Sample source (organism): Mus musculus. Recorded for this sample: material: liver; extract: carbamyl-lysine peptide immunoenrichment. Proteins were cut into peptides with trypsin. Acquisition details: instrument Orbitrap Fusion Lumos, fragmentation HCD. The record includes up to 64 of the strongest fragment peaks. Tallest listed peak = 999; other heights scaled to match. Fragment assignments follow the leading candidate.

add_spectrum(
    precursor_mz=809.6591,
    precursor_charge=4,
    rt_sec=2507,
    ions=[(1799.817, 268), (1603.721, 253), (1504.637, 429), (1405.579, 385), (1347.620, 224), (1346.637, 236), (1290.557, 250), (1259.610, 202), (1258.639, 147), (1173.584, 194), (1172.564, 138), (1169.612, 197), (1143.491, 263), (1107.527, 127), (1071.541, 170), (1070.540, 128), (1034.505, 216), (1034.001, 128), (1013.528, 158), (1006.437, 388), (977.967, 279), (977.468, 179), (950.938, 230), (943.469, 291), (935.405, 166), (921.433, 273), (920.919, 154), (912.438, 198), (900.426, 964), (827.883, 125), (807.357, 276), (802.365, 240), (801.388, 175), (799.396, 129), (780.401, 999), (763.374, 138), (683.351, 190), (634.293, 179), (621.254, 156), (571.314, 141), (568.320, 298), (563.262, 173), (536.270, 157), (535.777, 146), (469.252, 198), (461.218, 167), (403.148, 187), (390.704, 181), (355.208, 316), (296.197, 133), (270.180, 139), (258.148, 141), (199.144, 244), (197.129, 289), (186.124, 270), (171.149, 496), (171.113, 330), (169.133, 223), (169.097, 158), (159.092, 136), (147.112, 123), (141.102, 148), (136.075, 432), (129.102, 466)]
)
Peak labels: 147.11 y1 +K, 355.21 y3 +HA, 469.25 y4 +N, 568.32 y5 +V, 683.35 y6 +D, 780.40 y7 +P, 390.70 y7^2, 943.47 y8 +Y, 1071.54 y9 +Q, 536.27 y9^2, 1172.56 y10 +T, 1259.61 y11 +S, 1346.64 y12 +S, 827.88 y15^2 +GNH, 920.92 y16^2 +W, 977.47 y17^2 +I, 1034.00 y18^2 +I, 171.11 b2 +LG, 270.18 b3 +V, 1070.54 b10, 535.78 b10^2, 1169.61 b11 +V, 129.10 y1-H2O, 763.37 y7-NH3, 403.15 int TADD, 634.29 int PDVNHA, 136.08 Y immonium, 159.09 W immonium, 977.97 y17^2 iso1, 1034.51 y18^2 iso1
Leading candidate: LGVTADDVK[Carbamidomethyl]NVIIWGNHSSTQYPDVNHAK
Probability correct: 0.65